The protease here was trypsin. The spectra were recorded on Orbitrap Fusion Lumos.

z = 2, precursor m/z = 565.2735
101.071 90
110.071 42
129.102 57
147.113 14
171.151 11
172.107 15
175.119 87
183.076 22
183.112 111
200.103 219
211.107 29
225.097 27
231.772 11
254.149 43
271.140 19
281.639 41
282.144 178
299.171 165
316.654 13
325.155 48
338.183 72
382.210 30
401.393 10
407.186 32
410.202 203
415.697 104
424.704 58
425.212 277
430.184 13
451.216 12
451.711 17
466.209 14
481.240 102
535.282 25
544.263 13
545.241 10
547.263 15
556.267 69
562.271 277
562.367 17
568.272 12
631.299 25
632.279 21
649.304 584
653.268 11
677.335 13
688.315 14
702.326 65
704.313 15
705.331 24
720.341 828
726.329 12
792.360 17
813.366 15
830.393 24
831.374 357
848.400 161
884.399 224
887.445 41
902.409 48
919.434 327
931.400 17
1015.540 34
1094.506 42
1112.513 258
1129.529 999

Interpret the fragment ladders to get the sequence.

Charge 2+ and m/z 565.2735 put the neutral mass of the precursor at 1128.532 Da.

y ladder from the C-terminus, baseline water + proton = 19.018:
y1 175.119: +156.101 = R
y2 338.183: +163.064 = Y
y3 425.212: +87.029 = S
y4 562.271: +137.059 = H
y5 649.304: +87.033 = S
y6 720.341: +71.037 = A
y7 848.400: +128.059 = Q
y8 919.434: +71.034 = A
Difference between MH+ and the last y ion: 210.11 = residues not identified by this step

Starting from a proton (1.007), the b series reads from the N-terminus:
b 211.107: +210.100 = residues not identified by this step
b 282.144: +71.037 = A
b 410.202: +128.058 = Q
b 481.240: +71.038 = A
b 568.272: +87.032 = S
b 705.331: +137.059 = H
b 792.360: +87.029 = S
How far from the last b ion to MH+ minus water? 319.17 = possibly R + Y (order not shown)

Result: [210.100 Da]AQASHSYR, incomplete where a mass is shown.

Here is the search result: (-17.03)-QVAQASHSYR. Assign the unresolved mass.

(-17.03)-QV weighs 210.100, for the gap of 210.100.
The whole peptide comes to 1128.531 Da, against 1128.532 measured.

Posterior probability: 99%
Marked peaks:
prec+: 1129.53
y6+: 720.34
y5+: 649.30
y7-NH3+: 831.37
y8+: 919.43
y3+: 425.21
y4+: 562.27
internal-AQ: 200.10
b4+: 410.20
b3+: 282.14
internal-VAQ: 299.17
y7+: 848.40
a2+: 183.11
y7-H2O++: 415.70
b5+: 481.24
Q immonium: 101.07
y1+: 175.12
y2+: 338.18
prec-H2O++: 556.27
y6-H2O+: 702.33
y7++: 424.70
y5++: 325.16
y8-NH3+: 902.41
a3+: 254.15
H immonium: 110.07
a4+: 382.21
b2+: 211.11
internal-SH: 225.10
y5-H2O+: 631.30
b7+: 705.33
y7-H2O+: 830.39
y5-NH3+: 632.28
internal-AQA: 271.14
y8-NH3++: 451.71
b8+: 792.36
internal-AQ-CO: 172.11
y4-H2O+: 544.26
a7+: 677.34
b6+: 568.27
y8-H2O++: 451.22
y4-NH3+: 545.24